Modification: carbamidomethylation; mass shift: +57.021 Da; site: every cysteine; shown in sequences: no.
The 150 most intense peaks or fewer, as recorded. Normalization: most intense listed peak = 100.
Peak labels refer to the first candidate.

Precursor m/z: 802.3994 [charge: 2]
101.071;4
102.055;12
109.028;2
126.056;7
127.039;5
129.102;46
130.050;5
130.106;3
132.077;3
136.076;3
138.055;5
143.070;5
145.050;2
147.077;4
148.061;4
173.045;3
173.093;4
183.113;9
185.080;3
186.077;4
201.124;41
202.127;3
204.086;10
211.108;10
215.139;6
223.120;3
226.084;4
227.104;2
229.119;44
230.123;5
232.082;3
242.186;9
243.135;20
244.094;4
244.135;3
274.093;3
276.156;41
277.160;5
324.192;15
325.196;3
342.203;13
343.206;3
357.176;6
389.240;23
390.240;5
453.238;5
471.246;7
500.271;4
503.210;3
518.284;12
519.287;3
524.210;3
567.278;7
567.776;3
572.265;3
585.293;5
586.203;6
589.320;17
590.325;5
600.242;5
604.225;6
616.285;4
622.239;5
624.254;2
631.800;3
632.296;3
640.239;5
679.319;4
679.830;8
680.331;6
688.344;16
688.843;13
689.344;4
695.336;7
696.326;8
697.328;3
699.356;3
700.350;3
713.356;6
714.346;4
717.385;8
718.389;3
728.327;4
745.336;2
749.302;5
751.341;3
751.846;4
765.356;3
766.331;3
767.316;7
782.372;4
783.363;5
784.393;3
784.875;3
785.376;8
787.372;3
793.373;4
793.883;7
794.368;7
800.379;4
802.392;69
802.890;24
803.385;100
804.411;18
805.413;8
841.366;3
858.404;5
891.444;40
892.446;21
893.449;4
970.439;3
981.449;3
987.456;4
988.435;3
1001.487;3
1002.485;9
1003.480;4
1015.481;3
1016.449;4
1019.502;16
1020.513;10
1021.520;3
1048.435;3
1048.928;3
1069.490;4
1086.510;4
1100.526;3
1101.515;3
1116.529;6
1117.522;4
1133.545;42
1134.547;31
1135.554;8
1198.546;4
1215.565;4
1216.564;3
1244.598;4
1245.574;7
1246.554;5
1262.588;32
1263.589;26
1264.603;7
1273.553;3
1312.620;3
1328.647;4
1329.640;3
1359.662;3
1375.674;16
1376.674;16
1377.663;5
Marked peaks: 148.061 [y1]; 276.156 [y2]; 389.240 [y3]; 518.284 [y4]; 589.320 [y5]; 717.385 [y6]; 804.411 [y7]; 891.444 [y8]; 1019.502 [y9]; 1133.545 [y10]; 567.278 [y10++]; 1262.588 [y11]; 631.800 [y11++]; 1375.674 [y12]; 688.344 [y12++]; 229.119 [b2]; 342.203 [b3]; 471.246 [b4]; 585.293 [b5]; 713.356 [b6]; 800.379 [b7]; 1015.481 [b9]; 1086.510 [b10]; 1215.565 [b11]; 1328.647 [b12]; 130.050 [y1-H2O]; 500.271 [y4-H2O]; 700.350 [y6-NH3]; 1001.487 [y9-H2O]; 1002.485 [y9-NH3]; 1116.529 [y10-NH3]; 1245.574 [y11-NH3]; 679.830 [y12-NH3++]; 211.108 [b2-H2O]; 324.192 [b3-H2O]; 453.238 [b4-H2O]; 695.336 [b6-H2O]; 696.326 [b6-NH3]; 782.372 [b7-H2O]; 783.363 [b7-NH3]; 1069.490 [b10-NH3]; 102.055 [a1]; 201.124 [a2]; 793.883 [prec-NH3++]; 802.392 [prec++]; 215.139 [internal LE-CO]; 226.084 [internal EN-H2O]; 242.186 [internal LK]; 243.135 [internal LE]; 244.094 [internal EN]; 357.176 [internal LEN]; 101.071 [immonium Q]; 202.127 [a2 M+1]; 230.123 [b2 M+1]; 277.160 [y2 M+1]; 325.196 [b3-H2O M+1]; 343.206 [b3 M+1]; 390.240 [y3 M+1]; 519.287 [y4 M+1]; 567.776 [y10++ M+1]; 590.325 [y5 M+1]; 632.296 [y11++ M+1]; 680.331 [y12-NH3++ M+1]; 688.843 [y12++ M+1]; 689.344 [y12++ M+2]; 697.328 [b6-NH3 M+1]; 718.389 [y6 M+1]; 802.890 [prec++ M+1]; 805.413 [y7 M+1]; 892.446 [y8 M+1]; 893.449 [y8 M+2]; 1003.480 [y9-NH3 M+1]; 1020.513 [y9 M+1]; 1021.520 [y9 M+2]; 1134.547 [y10 M+1]; 1135.554 [y10 M+2]; 1216.564 [b11 M+1]; 1263.589 [y11 M+1]; 1264.603 [y11 M+2]; 1329.640 [b12 M+1]; 1376.674 [y12 M+1]
Rank 1: EVLENQSSQAELKE
ID confidence: confident, 99%
Competing matches: -
Molecular formula: C66H110N18O28
Precursor mass error: +6.6 ppm
Share of listed intensity explained: 69%
Protein match: Chromogranin-A (CHGA, P10645)
Protein positions: 106-119
Species: Homo sapiens
Observed mass: 1602.784 Da
Residues the ladder does not order: E1-V2

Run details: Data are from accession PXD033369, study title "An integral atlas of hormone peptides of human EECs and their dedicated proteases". In terms of species, the sample is from Homo sapiens. No protease step here; the peptides were measured undigested. Measurements were performed with Orbitrap Exploris 480 as the instrument.